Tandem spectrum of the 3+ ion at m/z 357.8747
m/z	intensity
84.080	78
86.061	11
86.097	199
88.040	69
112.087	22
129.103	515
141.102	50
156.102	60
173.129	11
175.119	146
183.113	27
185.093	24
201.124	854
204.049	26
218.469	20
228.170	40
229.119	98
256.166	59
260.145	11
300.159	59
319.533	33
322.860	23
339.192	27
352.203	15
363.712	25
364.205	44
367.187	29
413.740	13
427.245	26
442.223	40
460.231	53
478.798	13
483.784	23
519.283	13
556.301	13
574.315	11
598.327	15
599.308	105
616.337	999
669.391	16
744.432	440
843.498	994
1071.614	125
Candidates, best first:
#1 DIVKPGMRR, 99%
Elemental formula: C45H82N16O12S
Calculated mass: 1070.6019 Da
Error: +0.4 ppm
Intensity explained: 81%
Backbone bonds with an ion: 6 of 8
Order not shown by the fragments: G6-R8
Peak assignments: 616.337 (y5) | 843.498 (y7) | 201.124 (a2) | 744.432 (y6) | 86.097 (imm. L/I) | 175.119 (y1) | 1071.614 (precursor) | 599.308 (y5-NH3) | 229.119 (b2) | 84.080 (imm. K-NH3) | 88.040 (a1) | 300.159 (y5-NH3++) | 364.205 (y6-NH3++) | 442.223 (internal PGMR) | 228.170 (internal VK) | 319.533 (y8+++) | 112.087 (imm. R-NH3) | 352.203 (precursor-NH3+++) | 519.283 (y4) | 478.798 (y8++) | 413.740 (y7-NH3++) | 260.145 (y4++)

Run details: Species of origin: Homo sapiens. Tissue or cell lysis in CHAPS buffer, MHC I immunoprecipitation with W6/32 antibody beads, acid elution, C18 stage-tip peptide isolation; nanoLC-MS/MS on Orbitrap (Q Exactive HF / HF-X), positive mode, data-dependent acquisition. Sample details: extract: MHC class I immunoprecipitated peptides. Measurement was carried out with no protease digestion.